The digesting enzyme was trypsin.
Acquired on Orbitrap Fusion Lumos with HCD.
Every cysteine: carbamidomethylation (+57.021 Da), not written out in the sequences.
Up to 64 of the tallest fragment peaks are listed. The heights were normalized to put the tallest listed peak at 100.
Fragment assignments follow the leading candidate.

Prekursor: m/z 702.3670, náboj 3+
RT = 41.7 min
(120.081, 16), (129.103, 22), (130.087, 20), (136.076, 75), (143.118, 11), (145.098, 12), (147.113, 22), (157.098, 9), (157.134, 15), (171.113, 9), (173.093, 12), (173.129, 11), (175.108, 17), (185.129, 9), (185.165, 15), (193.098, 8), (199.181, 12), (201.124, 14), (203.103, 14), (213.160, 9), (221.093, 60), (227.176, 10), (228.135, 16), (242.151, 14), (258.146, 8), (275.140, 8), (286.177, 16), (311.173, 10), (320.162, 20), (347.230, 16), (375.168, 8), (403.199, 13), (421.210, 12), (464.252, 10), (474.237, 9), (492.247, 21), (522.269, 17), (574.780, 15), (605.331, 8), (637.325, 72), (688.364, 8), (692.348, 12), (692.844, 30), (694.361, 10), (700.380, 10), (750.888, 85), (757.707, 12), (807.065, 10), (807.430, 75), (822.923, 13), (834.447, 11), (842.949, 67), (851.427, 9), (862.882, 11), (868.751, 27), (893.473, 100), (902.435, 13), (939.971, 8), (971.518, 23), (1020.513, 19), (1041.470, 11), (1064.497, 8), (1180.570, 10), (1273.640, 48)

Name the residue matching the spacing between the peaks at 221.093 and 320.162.
The distance between the peaks is 99.069, which fits the residue mass of valine (V), 99.068.

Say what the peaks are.
147.113: y1 +K
347.230: y3 +SI
1273.640: y12
637.325: y12^2+
750.888: y14^2+ +VQ
807.430: y15^2+ +I
842.949: y16^2+ +A
893.473: y17^2+ +T
971.518: y19^2+ +GV
221.093: b2 +YG
320.162: b3 +V
421.210: b4 +T
492.247: b5 +A
605.331: b6 +I
129.103: y1-18
130.087: y1-17
692.348: y13-18^2+
692.844: y13-17^2+
403.199: b4-18
474.237: b5-18
193.098: a2
464.252: a5
145.098: int TA-28
157.098: int GV
157.134: int AI-28
173.093: int TA
173.129: int VT-28
185.129: int AI
185.165: int IV-28
201.124: int VT
213.160: int IV
228.135: int VQ
258.146: int GVT
286.177: int TAI
136.076: immonium Y

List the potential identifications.
YGVTAIVQPGGSIRDEDSIK
Confidence: 99%

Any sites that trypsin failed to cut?
The missed-cleavage count is 1, with no cut after R14.

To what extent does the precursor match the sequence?
Error in ppm: -0.4 (calculated m/z 702.3673).

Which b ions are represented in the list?
b2, b3, b4, b5 and b6.